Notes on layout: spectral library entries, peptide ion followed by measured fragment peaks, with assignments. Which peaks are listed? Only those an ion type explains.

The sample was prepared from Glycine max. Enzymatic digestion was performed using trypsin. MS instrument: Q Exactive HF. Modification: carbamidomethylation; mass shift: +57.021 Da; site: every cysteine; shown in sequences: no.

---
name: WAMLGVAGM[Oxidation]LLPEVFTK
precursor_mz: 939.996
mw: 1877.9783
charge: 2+
Mz: [720.392,258.123,389.161,395.230,159.091,230.129,326.170,494.297,833.476,1221.652,1157.652,227.102,1150.619,1086.618,1313.746,1377.743,248.161,302.153,473.239,147.113,946.565,217.137,245.131,318.148,276.101,1093.598,559.271,574.286,702.380,1491.835,1490.826,203.085,531.277,341.219,270.181]
rel_int: [100.0,93.5,32.1,23.9,21.8,21.1,17.2,16.3,15.7,15.2,14.7,14.0,13.6,13.4,12.9,12.5,12.3,8.9,8.1,7.4,7.4,7.3,6.6,5.9,5.8,5.7,5.7,4.9,4.7,4.4,4.2,3.8,3.8,3.7,3.5]
label: ["y6","b2","b3","y3","imm W","a2","int(PEV)","y4","y7","y11","y11-CH4SO","int(PE)","y10","y10-CH4SO","y13-CH4SO","y13","y2","int(MLG)","int(PEVF)","y1","y8","int(ML-CO)","int(ML)","int(GM[Oxidation]L)","int(AGM[Oxidation])","y9","b5","int(PEVFT)","y6-H2O","y14 M+1","y14","int(AM)","a5","int(LGVA)","int(LGV)"]
Certainty: 0.99